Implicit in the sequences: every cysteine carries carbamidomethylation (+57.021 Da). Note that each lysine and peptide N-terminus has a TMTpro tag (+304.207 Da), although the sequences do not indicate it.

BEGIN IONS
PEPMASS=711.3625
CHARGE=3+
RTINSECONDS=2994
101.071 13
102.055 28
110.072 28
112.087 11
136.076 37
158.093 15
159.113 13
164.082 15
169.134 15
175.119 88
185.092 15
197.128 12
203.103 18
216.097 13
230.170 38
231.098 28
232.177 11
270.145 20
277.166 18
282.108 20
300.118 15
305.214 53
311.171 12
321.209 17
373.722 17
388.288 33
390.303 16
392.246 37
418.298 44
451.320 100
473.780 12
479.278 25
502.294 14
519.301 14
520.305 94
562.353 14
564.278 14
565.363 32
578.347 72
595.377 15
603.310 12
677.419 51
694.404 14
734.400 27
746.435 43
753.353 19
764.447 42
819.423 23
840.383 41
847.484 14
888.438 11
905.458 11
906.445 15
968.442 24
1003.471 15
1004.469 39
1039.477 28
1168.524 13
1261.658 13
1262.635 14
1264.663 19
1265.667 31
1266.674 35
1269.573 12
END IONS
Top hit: SSVVSVTEAQSSQYAER
Certainty: 0.99
Modified residues: only the fixed ones; Calculated mass: 2131.0718 Da; Precursor error: -2.9 ppm; Backbone bonds with an ion: 12 of 16; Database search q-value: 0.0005
Fragment matches: 101.07 imm(Q), 102.06 imm(E), 112.09 imm(R-NH3), 136.08 imm(Y), 158.09 y1-NH3, 175.12 y1, 305.21 whole tag, 392.25 b1, 479.28 b2, 578.35 b3, 677.42 b4, 746.44 b5-H2O, 753.35 y6, 764.45 b5, 840.38 y7, 968.44 y8, 1039.48 y9, 1168.52 y10, 1269.57 y11

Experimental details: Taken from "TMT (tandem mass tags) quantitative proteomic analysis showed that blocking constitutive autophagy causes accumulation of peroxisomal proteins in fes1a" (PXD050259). Source organism: Arabidopsis thaliana. Recorded for this sample: material: seedlings; medium: MS solid medium. The protein sample was treated with trypsin for digestion. MS instrument: Q Exactive HF | fragmentation: HCD.